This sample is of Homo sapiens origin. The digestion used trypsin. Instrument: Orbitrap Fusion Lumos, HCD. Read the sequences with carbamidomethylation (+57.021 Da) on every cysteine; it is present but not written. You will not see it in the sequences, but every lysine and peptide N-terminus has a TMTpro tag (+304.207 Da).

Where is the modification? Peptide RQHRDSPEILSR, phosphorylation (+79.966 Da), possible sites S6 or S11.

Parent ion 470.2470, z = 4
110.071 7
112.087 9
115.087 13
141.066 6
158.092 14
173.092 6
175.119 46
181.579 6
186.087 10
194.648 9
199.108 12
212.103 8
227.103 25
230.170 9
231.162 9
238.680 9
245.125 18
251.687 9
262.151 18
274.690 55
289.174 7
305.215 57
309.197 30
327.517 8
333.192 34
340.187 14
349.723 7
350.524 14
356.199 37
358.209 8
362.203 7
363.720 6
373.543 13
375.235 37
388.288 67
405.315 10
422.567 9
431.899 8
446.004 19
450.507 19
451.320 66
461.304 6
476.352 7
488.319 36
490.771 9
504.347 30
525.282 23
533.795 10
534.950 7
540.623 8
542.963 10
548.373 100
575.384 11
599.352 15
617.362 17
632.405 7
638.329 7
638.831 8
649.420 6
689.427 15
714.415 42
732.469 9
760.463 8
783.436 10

Putting the modification on S6 matches y3 at 375.235, y4 at 488.319 and y6 at 714.415; putting it on S11 does not. S6 bears the modification, and the peptide is RQHRDS(+79.97)PEILSR.

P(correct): 99%
Annotated peaks:
  305.215 whole tag
  175.119 y1
  714.415 y6
  375.235 y3
  488.319 y4
  333.192 b5³⁺
  245.125 y2-NH3
  262.151 y2
  617.362 y5
  599.352 y5-H2O
  158.092 y1-NH3
  340.187 int PEI
  533.795 b6-H3PO4²⁺
  783.436 y7-H3PO4
  231.162 b1²⁺
  112.087 immonium R-NH3
  490.771 b5-NH3²⁺
  358.209 y3-NH3
  110.071 immonium H
  363.720 b3²⁺